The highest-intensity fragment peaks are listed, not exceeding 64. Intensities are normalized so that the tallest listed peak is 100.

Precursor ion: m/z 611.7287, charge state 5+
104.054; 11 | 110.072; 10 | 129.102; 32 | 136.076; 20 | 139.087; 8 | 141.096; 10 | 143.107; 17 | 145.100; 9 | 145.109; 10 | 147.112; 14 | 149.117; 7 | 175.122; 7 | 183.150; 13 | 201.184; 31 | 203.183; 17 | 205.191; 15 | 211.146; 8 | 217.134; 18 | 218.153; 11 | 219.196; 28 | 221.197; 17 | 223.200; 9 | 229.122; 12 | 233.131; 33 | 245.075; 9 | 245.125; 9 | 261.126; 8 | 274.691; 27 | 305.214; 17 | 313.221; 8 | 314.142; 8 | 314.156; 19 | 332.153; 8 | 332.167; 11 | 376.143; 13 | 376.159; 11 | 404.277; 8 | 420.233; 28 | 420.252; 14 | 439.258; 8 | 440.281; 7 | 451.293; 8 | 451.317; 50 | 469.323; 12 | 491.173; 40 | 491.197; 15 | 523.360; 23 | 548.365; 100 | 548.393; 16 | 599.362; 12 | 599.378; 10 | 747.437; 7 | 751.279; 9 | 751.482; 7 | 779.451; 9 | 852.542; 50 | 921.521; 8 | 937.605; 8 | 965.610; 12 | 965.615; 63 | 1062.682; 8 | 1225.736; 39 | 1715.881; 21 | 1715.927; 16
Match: [iTRAQ8plex]-DK[iTRAQ8plex]LPYPYDDPFSLMTDPK[iTRAQ8plex] (prob. 0.90)
Molecular formula: C120[13C]21H216N29[15N]3O40S | Intensity explained: 42% | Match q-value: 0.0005 | Measured neutral mass: 3053.607 Da
Interpreted peaks: 451.317 y1 | 548.365 y2 | 274.691 y2++ | 420.233 b1 | 852.542 b2 | 965.615 b3 | 1062.682 b4 | 1225.736 b5 | 1715.927 b9 | 491.173 PYDD internal | 104.054 imm. M | 136.076 imm. Y | 305.214 intact tag

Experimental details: The sample analysed here came from Felis catus. Experimental condition: time: 7 days post-infection. enzyme=trypsin. The measurements were made on TripleTOF 5600.